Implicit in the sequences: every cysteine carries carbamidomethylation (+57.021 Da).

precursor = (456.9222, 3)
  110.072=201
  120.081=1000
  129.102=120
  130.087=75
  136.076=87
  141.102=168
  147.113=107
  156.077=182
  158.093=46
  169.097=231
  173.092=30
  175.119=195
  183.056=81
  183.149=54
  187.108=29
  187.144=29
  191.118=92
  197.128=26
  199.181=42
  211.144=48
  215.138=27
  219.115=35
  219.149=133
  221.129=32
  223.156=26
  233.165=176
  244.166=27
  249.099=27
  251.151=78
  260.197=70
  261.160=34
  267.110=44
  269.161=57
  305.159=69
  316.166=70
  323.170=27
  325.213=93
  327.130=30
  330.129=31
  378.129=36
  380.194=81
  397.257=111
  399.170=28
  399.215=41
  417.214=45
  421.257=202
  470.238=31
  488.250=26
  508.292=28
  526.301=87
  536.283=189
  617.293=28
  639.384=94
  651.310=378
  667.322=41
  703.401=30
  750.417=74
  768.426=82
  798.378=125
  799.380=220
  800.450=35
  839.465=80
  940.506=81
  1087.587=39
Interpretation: LPAFTAELEHLK (prob. 99%)
Modifications: none | Molecular formula: C64H101N15O18 | Theoretical neutral mass: 1367.7449 Da | Mass error: -0.1 ppm | Backbone bonds with an ion: 10 of 11 | Measured neutral mass: 1367.745 Da | Residues the ladder does not order: L1-P2
Identified fragments: 120.081 imm. F | 110.072 imm. H | 129.102 y1-H2O+ | 397.257 y3+ | 147.113 y1+ | 639.384 y5+ | 526.301 y4+ | 768.426 y6+ | 940.506 y8+ | 380.194 internal-LEH | 839.465 y7+ | 130.087 y1-NH3+ | 750.417 y6-H2O+ | 316.166 internal-PAF | 260.197 y2+ | 183.149 a2+ | 211.144 b2+ | 417.214 internal-PAFT | 1087.587 y9+ | 508.292 y4-H2O+ | 617.293 internal-PAFTAE | 488.250 internal-PAFTA

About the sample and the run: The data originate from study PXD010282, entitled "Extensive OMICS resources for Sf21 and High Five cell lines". The study covers Spodoptera frugiperda and Trichoplusia ni. Sample conditions: strain: Sf21; material: cells; extract: tryptic peptides, high pH reversed-phase prefractionated; method: MaxQuant Andromeda peak list, HCD FTMS. Proteolysis was carried out with trypsin. Processing: isotope clusters collapsed and converted to charge 1; other peaks left as measured.